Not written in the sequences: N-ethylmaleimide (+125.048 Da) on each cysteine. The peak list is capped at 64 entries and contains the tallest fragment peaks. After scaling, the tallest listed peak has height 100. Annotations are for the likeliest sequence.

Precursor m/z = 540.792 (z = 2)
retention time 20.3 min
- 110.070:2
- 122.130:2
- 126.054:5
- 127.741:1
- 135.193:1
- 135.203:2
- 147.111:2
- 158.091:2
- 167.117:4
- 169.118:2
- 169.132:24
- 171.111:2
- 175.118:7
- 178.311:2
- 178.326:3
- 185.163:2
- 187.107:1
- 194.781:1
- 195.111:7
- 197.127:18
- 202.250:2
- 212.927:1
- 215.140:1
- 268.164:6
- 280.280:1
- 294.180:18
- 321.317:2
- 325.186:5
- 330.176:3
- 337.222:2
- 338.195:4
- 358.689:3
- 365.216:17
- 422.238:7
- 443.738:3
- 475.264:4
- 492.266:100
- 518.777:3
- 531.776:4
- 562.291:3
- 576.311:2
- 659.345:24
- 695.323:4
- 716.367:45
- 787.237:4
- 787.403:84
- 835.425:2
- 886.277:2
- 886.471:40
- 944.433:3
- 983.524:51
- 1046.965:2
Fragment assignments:
175.118: y1+ +R
475.264: y4+ +TQA
562.291: y5+ +S
659.345: y6+ +P
330.176: y6++
716.367: y7+ +G
358.689: y7++
787.403: y8+ +A
886.471: y9+ +V
443.738: y9++
983.524: y10+ +P
492.266: y10++
195.111: b2+ +PP
294.180: b3+ +V
365.216: b4+ +A
422.238: b5+ +G
835.425: b9+
158.091: y1-NH3+
167.117: a2+
337.222: a4+
169.132: internal-PV-CO
171.111: internal-VA
197.127: internal-PV
268.164: internal-PVA
325.186: internal-PVAG
Possible sequences:
1. PPVAGPSTQAR	high, 99%
Modifications: none
Molecular formula: C46H77N15O15
Calculated mass: 1079.5724 Da
Matched intensity: 88%
Cleavages seen: 9 of 10
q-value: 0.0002
Precursor neutral mass: 1079.569 Da

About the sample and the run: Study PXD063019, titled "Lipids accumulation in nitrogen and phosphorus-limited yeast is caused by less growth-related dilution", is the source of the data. Species in the dataset: Yarrowia lipolytica and Rhodotorula toruloides. Experimental condition: strain: IFO0880; material: cells; method: label-free data-dependent acquisition, Orbitrap Fusion Lumos. The sample was digested using trypsin. Fragment ions were generated by HCD.